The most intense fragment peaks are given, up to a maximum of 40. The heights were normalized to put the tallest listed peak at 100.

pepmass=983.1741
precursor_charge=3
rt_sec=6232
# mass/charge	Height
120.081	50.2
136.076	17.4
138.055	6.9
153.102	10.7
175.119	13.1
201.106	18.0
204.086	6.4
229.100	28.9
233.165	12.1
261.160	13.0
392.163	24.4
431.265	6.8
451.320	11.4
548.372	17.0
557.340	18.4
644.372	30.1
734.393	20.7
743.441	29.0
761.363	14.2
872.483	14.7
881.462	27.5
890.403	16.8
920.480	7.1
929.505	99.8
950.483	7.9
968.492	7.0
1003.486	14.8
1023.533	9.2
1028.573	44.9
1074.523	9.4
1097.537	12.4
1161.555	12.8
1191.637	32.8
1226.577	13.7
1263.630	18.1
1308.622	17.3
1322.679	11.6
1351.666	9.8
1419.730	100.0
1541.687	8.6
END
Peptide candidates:
* FIIGVYC[+57.0215]GLTTGFVPMYVGEVSPTALR (near certain, 99%)
Calculated monoisotopic mass: 2946.5024 Da
Bond coverage: 13 of 26
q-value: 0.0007
Organism: Rattus norvegicus
Observed mass: 2946.500 Da
Labelled peaks: 120.081: F immonium | 136.076: Y immonium | 175.119: y1 | 201.106: internal-PM-CO | 229.100: internal-PM | 233.165: a2 | 261.160: b2 | 392.163: internal-PMY | 431.265: b4 | 557.340: y5 | 644.372: y6 | 743.441: y7 | 872.483: y8 | 929.505: y9 | 1023.533: b9 | 1028.573: y10 | 1191.637: y11 | 1322.679: y12 | 1419.730: y13

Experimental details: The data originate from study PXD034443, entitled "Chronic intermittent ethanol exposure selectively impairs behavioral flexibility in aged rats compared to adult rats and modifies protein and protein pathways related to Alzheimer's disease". Organism: Rattus norvegicus. Hippocampus homogenized in 8 M urea/HEPES by sonication, reduced with TCEP, alkylated with iodoacetamide, trypsin digested; TMTpro labelled, fractionated, phosphopeptides enriched for phospho runs; analysed on Q Exactive HF. Conditions of this sample: material: hippocampus; time: young adult (8 weeks old at start); tmt mix: ethanol gavage and water gavage rats; fraction: 21. Proteins were cut into peptides with trypsin. The mass spectrometer was Q Exactive HF.